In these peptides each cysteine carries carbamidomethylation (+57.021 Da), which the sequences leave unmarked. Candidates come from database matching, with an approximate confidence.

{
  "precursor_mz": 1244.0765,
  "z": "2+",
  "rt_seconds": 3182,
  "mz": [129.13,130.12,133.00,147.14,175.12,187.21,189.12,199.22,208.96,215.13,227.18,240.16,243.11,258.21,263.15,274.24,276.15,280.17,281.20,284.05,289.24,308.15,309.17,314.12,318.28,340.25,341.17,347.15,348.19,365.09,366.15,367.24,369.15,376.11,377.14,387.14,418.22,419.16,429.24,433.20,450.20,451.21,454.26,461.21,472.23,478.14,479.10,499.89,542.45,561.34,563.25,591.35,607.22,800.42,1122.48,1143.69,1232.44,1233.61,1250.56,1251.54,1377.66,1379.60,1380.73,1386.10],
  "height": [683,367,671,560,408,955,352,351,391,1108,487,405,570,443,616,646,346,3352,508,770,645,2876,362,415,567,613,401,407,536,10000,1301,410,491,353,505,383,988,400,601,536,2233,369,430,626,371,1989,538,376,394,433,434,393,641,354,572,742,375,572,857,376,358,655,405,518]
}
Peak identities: y1 +K at 147.14 | y2 +E at 276.15 | y3 +T at 377.14 | y5 +TE at 607.22 | y9 at 1122.48 | y10 +Q at 1250.56 | y11 +E at 1379.60 | b2 +CF at 308.15 | b3 +G at 365.09 | b4 +L at 478.14 | b5 +I at 591.35 | y1-H2O at 129.13 | y2-H2O at 258.21 | y10-NH3 at 1233.61 | b3-H2O at 347.15 | a1 at 133.00 | a2 at 280.17 | a4 at 450.20 | a5 at 563.25 | b3 M+1 at 366.15 | b4 M+1 at 479.10 | y10 M+1 at 1251.54 | y11 M+1 at 1380.73
Assignment: CFGLIESSTLEQTREETETEK [0.99]
Elemental formula: C103H167N27O42S; Intensity explained: 59%; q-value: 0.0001; From protein: Proteasome activator complex subunit 4 (PSME4, Q14997); Position in protein: 554-574; Species: Homo sapiens; Precursor neutral mass: 2486.138 Da

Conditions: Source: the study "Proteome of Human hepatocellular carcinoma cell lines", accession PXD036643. The sample was taken from Homo sapiens. Proteomic profiling of nine commonly used hepatocellular carcinoma cell lines, with each cell line's digest fractionated by high-pH reversed-phase chromatography into six fractions and analysed by data-dependent LC-MS/MS. The aim is a proteome overview of the cell lines and a spectral library for DIA quantification. The runs here are the six fractions of one replicate of the HCCLM3 cell line. Conditions of this sample: run type: fraction series; strain: HCCLM3; material: cultured cells; health: hepatocellular carcinoma; medium: DMEM with 10% fetal bovine serum; extract: whole-cell lysate tryptic peptides, high-pH reversed-phase fractionated; fraction: 3. Proteins were proteolysed with trypsin. Run on Q Exactive HF, fragmented with HCD. Fragments were measured at unit resolution, so match them within 0.5 m/z.